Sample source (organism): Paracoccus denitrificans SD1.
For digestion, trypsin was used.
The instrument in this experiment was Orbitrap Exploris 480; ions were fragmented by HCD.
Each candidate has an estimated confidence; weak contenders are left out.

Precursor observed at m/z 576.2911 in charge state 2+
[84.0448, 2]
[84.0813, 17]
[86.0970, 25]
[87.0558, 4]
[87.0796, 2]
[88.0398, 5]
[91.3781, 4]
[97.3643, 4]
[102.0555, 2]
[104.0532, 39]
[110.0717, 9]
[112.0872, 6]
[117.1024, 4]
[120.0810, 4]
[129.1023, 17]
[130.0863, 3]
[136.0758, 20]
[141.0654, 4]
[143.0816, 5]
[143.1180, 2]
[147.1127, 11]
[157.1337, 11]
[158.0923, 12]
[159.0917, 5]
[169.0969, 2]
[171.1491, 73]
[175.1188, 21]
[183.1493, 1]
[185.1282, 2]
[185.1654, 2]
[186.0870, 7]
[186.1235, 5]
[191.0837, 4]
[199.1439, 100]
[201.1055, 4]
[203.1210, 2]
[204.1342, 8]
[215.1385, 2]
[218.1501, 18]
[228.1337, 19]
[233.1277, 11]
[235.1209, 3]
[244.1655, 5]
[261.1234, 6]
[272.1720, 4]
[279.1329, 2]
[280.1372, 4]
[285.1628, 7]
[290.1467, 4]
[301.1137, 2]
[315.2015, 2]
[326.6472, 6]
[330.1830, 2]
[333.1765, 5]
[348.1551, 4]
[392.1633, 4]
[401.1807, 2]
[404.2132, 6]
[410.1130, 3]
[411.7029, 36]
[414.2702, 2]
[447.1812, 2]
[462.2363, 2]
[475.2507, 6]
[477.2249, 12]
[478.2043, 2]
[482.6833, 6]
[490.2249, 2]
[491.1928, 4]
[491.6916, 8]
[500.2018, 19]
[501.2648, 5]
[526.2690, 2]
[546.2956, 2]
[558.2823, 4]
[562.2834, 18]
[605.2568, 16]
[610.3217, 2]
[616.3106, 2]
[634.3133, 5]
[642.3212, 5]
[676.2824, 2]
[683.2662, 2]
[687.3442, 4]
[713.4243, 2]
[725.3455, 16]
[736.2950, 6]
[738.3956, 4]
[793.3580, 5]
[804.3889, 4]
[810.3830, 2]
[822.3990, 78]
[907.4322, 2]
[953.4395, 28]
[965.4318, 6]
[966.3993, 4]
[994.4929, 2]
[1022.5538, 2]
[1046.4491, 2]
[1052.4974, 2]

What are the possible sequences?
VVMPYSAADAK - high, 99%

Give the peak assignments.
84.0813 is imm(K-17); 88.0398 is imm(D); 104.0532 is imm(M); 129.1023 is y1-18; 130.0863 is y1-17; 136.0758 is imm(Y); 143.0816 is internal-AA; 147.1127 is y1; 171.1491 is a2; 199.1439 is b2; 218.1501 is y2; 233.1277 is internal-PY-28; 261.1234 is internal-PY; 330.1830 is b3; 333.1765 is y3; 348.1551 is internal-PYS; 392.1633 is internal-MPY; 404.2132 is y4; 411.7029 is y8(2+); 475.2507 is y5; 477.2249 is y9(2+); 562.2834 is y6; 605.2568 is internal-PYSAAD; 725.3455 is y7; 804.3889 is y8-18; 822.3990 is y8; 953.4395 is y9; 1052.4974 is y10
Likely interfering peptide: NADYWGEAPK, 2+, precursor 575.76. Ions: 186.0870 is b2; 244.1655 is y2; 301.1137 is b3; 315.2015 is y3; 501.2648 is y5; 687.3442 is y6; 965.4318 is y8